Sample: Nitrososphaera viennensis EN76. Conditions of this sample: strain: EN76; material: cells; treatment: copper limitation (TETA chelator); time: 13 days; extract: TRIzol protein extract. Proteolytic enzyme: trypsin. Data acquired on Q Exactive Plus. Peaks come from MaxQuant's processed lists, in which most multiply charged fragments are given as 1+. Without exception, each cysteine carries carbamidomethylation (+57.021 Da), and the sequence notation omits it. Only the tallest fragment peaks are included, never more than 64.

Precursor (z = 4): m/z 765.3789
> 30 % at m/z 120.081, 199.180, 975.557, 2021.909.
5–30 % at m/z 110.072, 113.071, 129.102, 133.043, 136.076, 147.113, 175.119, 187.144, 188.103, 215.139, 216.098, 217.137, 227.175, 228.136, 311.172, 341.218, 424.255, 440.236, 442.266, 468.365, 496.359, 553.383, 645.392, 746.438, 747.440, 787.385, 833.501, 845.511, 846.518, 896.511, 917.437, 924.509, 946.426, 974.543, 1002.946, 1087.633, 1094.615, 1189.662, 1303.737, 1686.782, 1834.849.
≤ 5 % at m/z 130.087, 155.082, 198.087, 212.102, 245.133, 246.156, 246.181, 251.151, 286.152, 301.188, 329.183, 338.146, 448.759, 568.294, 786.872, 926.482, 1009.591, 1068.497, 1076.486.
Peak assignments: {"175.119": "y1 +R", "246.156": "y2 +A", "440.236": "y4 +GH", "568.294": "y5 +Q", "946.426": "y8 +CAF", "786.872": "y14++", "1686.782": "y15 +N", "917.437": "y16++ +F", "2021.909": "y18 +GM", "496.359": "b4", "553.383": "b5 +G", "924.509": "b8 +PNC", "1094.615": "b10 +IG", "1002.946": "y18-NH3++", "747.440": "b7-NH3", "468.365": "a4", "896.511": "a8", "110.072": "imm. H", "120.081": "imm. F", "133.043": "imm. C(cam)"}
Rank 1: IRIIGPNCIGMFNGANRLDCAFQGHAR - secure
Mods: only the fixed ones | Molecular formula: C130H208N44O36S3 | Intensity explained: 43% | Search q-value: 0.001 | Organism: Nitrososphaera viennensis | Stretches of unproven order: I1-I4, P6-C8, G14-D19, C20-F22, G24-H25